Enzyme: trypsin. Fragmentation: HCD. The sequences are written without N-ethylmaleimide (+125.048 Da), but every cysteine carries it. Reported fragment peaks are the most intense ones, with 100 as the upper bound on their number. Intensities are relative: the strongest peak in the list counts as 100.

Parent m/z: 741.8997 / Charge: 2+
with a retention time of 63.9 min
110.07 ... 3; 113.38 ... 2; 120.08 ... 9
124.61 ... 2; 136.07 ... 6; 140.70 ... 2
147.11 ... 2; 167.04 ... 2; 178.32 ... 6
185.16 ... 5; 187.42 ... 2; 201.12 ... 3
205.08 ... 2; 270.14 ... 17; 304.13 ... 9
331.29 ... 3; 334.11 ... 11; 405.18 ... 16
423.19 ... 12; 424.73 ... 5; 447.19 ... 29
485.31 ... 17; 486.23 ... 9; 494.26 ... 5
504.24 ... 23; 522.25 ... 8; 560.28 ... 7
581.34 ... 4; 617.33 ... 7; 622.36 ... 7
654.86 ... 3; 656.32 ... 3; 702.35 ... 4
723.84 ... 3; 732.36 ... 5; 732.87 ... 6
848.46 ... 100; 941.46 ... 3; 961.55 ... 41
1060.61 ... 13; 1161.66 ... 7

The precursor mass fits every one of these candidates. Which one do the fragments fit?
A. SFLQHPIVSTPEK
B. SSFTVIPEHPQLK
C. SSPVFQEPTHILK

Choice B (SSFTVIPEHPQLK).

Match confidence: 0.99
Peak labels:
mz,ion
110.07,imm H
120.08,imm F
147.11,y1
201.12,internal-TV
304.13,b3-18
405.18,b4-18
423.19,b4
424.73,y7(2+)
485.31,y4
494.26,a5
504.24,b5-18
522.25,b5
617.33,b6-18
622.36,y5
654.86,y11(2+)
702.35,internal-PEHPQL
848.46,y7
961.55,y8
1060.61,y9
1161.66,y10